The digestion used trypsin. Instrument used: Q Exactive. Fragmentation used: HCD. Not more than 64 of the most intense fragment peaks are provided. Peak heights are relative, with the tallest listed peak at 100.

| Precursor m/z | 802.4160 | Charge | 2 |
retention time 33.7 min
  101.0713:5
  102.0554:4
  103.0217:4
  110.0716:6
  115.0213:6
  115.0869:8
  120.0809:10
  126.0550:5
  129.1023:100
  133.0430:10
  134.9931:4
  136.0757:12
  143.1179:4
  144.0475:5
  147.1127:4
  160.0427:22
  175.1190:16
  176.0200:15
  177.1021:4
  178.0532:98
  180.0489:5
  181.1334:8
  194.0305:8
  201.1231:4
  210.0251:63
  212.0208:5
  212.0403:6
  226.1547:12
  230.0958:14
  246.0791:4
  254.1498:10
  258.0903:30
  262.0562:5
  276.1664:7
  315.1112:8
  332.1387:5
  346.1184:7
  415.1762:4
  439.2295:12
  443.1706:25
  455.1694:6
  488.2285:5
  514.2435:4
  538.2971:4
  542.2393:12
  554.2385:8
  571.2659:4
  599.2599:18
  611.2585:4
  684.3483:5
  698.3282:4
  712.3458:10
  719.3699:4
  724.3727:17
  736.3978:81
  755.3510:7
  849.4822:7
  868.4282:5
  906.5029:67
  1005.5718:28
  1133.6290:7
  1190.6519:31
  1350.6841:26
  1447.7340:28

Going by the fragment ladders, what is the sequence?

The neutral mass of the precursor (m/z 802.4160, 2+) is 1602.817 Da.

The y series is read from the C-terminus and starts from water plus a proton (19.018):
y1 175.1190: +156.1012 = R
y2 276.1664: +101.0474 = T
y3 439.2295: +163.0631 = Y
y4 538.2971: +99.0676 = V
y6 736.3978: +198.1007 = perhaps P + T (order unknown)
y7 849.4822: +113.0844 = L/I
y8 906.5029: +57.0207 = G
y9 1005.5718: +99.0689 = V
y10 1133.6290: +128.0572 = Q
y11 1190.6519: +57.0229 = G
y12 1350.6841: +160.0322 = C(+57.02)
y13 1447.7340: +97.0499 = P
Last y -> MH+ (whole peptide): 156.09 = V with the terminal +57.02

b ladder (N-terminus first), start = proton (1.007):
b2 254.1498: +253.1425 = perhaps P + R (order unknown)
b ion 599.2599: +345.1101 = an unread stretch
b ion 698.3282: +99.0683 = V
b ion 755.3510: +57.0228 = G
b ion 868.4282: +113.0772 = L/I

Sequence with mass gaps: [Carbamidomethyl]-VPC[Carbamidomethyl]GQVGL[198.1007]VYTR. Mass does not tell L from I, so L stands for either.

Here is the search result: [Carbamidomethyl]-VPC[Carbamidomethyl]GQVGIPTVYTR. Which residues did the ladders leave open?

- PT: calculated 198.100, observed 198.1007
Total: 1602.819 Da calculated, 1602.817 Da from the precursor.

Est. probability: 85%
Interpreted peaks: 101.0713 is Imm-Q, 129.1023 is a1, 133.0430 is Imm-C(cam), 136.0757 is Imm-Y, 175.1190 is y1, 201.1231 is TV internal, 226.1547 is a2, 230.0958 is PC[Carbamidomethyl]-CO internal, 254.1498 is b2, 258.0903 is PC[Carbamidomethyl] internal, 276.1664 is y2, 315.1112 is PC[Carbamidomethyl]G internal, 346.1184 is C[Carbamidomethyl]GQ internal, 439.2295 is y3, 443.1706 is PC[Carbamidomethyl]GQ internal, 538.2971 is y4, 542.2393 is PC[Carbamidomethyl]GQV internal, 571.2659 is a5, 599.2599 is b5, 698.3282 is b6, 719.3699 is y6-NH3, 724.3727 is y13^2, 736.3978 is y6, 755.3510 is b7, 849.4822 is y7, 868.4282 is b8, 906.5029 is y8, 1005.5718 is y9, 1133.6290 is y10, 1190.6519 is y11, 1350.6841 is y12, 1447.7340 is y13